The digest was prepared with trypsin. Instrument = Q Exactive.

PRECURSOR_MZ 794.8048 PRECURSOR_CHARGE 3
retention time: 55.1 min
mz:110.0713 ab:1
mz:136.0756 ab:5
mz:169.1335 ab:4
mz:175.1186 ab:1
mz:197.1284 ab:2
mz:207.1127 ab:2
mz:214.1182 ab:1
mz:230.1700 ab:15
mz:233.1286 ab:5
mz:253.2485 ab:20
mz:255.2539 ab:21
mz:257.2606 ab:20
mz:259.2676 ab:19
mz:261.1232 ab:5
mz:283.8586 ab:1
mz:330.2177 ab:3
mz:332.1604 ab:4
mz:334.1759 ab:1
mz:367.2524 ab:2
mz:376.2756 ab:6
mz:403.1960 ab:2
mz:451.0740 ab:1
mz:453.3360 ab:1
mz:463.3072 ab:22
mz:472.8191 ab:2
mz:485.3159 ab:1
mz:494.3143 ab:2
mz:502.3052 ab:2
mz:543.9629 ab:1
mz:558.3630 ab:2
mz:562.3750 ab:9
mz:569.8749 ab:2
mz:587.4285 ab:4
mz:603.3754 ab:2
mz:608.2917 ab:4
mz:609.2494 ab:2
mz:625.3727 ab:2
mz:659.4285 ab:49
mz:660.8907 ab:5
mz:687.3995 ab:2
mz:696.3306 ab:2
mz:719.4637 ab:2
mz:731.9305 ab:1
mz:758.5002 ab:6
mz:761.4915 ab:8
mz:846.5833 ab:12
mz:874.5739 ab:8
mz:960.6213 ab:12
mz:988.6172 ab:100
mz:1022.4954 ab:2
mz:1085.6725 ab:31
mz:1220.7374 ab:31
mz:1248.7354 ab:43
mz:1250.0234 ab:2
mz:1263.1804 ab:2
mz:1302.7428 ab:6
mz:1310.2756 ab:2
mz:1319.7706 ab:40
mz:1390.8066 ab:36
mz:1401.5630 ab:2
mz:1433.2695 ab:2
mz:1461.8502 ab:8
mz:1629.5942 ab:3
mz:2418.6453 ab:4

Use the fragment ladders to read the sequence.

Precursor m/z 794.8048, charge 3+, neutral mass 2381.393 Da.

y ladder (C-terminus first), start = water + proton (19.018):
y1 376.2756: +357.2578 = K(+229.16)
y2 463.3072: +87.0316 = S
y3 562.3750: +99.0678 = V
y4 659.4285: +97.0535 = P
y5 758.5002: +99.0717 = V
Mass difference, last y ion to MH+: 1623.90 = an unresolved gap

b series from the N-terminal end, starting value H+ (1.007):
b1 587.4285: +586.4212 = K(+229.16) with the terminal +229.16
b3 761.4915: +174.0630 = possibly A + C, or S + S
b4 874.5739: +113.0824 = L/I
b5 988.6172: +114.0433 = N
b6 1085.6725: +97.0553 = P
b7 1248.7354: +163.0629 = Y
b8 1319.7706: +71.0352 = A
b9 1390.8066: +71.0360 = A
b10 1461.8502: +71.0436 = A

b 1461.8502 plus y 758.5002 differs from the neutral mass plus two protons by 163.06 = Y

The steps fix [TMT6plex]-K[TMT6plex](174.0630 Da)LNPYAAAYVPVSK[TMT6plex], where a mass stands for residues that they leave open. Read L as L or I.

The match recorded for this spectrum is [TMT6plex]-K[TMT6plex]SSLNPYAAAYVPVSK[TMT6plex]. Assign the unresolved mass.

SS weighs 174.064, for the gap of 174.0630.
Whole peptide: calculated 2381.393 Da, measured 2381.393.

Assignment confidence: 99%
Peak identities:
y(1): 376.2756
y(2): 463.3072
y(3): 562.3750
y(4): 659.4285
y(4)²⁺: 330.2177
y(5): 758.5002
b(1): 587.4285
b(3): 761.4915
b(4): 874.5739
b(5): 988.6172
b(6): 1085.6725
b(7): 1248.7354
b(8): 1319.7706
b(9): 1390.8066
b(10): 1461.8502
b(8)-NH3: 1302.7428
b(9)-NH3²⁺: 687.3995
a(4): 846.5833
a(5): 960.6213
a(7): 1220.7374
internal-VP-CO: 169.1335
internal-VP: 197.1284
internal-AAA: 214.1182
internal-PY-CO: 233.1286
internal-PY: 261.1232
internal-PYA: 332.1604
internal-AYV: 334.1759
internal-PYAA: 403.1960
Y immonium: 136.0756
tag ion: 230.1700